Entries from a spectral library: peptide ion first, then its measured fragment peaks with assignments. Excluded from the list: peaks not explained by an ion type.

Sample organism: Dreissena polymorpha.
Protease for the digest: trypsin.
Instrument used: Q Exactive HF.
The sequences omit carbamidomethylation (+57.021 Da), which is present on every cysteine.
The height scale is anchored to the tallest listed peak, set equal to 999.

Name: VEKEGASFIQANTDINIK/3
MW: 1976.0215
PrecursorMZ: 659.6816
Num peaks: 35
147.113 379 y1
186.087 78 int. AN
200.140 135 int. IN-CO
201.124 354 a2
216.098 217 int. NT
228.134 262 int. IN
229.117 294 b2
240.134 196 int. EK-H2O
242.150 236 int. IQ
258.144 153 int. EK
260.198 227 y2
331.125 133 int. NTD
343.160 146 int. DIN
357.214 298 b3
374.239 751 y3
386.204 70 int. KEGA
444.208 222 int. EKEG
486.256 137 b4
487.324 595 y4
499.765 221 y9-H2O++
602.350 248 y5
614.311 141 b6
683.337 158 b7-H2O
701.348 233 b7
703.402 466 y6
800.417 232 y7-NH3
817.441 682 y7
820.418 156 a8
830.406 339 b8-H2O
848.415 904 b8
871.456 326 y8-NH3
888.478 999 y8
961.494 190 b9
999.510 567 y9-NH3
1016.537 433 y9
Match probability: 99%

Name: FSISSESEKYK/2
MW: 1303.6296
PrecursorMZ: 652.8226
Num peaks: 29
102.055 42 E immonium
120.081 867 F immonium
129.102 529 y1-H2O
130.085 117 y1-NH3
136.075 85 Y immonium
147.112 135 y1
173.128 337 int. SI-CO
175.070 27 int. SS
183.112 30 int. SI-H2O
201.123 197 int. SI
207.113 505 a2
217.096 116 b2-H2O
235.107 484 b2
292.164 29 y2-H2O
310.173 116 y2
330.181 219 b3-H2O
345.176 53 int. SEK
438.271 161 y3
479.224 90 y8++
535.770 35 y9++
567.303 27 y4
783.391 138 y6
870.421 328 y7
939.428 90 y8-H2O
957.453 999 y8
1052.515 36 y9-H2O
1070.536 241 y9
1157.563 148 y10
1158.538 72 b10
Match probability: 99%

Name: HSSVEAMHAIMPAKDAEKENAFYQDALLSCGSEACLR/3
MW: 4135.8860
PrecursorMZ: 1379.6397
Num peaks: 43
393.191 90 b4-H2O
411.197 125 b4
448.234 93 y3
519.271 252 y4
540.241 252 b5
611.279 295 b6
714.324 89 a7
724.310 106 b7-H2O
742.319 379 b7
792.366 250 y7
851.383 184 a8
879.379 312 b8
950.415 580 b9
952.403 369 y8
1022.982 89 b19-H2O++
1035.504 98 a10
1039.430 999 y9
1063.499 662 b10
1152.514 689 y10
1166.550 124 y20++
1194.539 718 b11
1198.060 112 b22++
1198.563 185 b22++ M+1
1265.596 344 y11
1279.589 100 b23++
1336.634 914 y12
1373.960 145 precursor-NH3+++
1401.148 130 b25++
1451.662 449 y13
1463.668 91 y26-NH3++
1472.188 242 y26++
1537.710 99 y27++
1549.742 98 b28++
1562.703 109 y14-NH3
1579.723 378 y14
1594.248 115 y28++
1605.765 142 b15
1629.754 137 y29++
1698.280 102 y30++
1742.786 570 y15
1889.858 421 y16
1960.899 152 y17
2074.951 193 y18
Match probability: 99%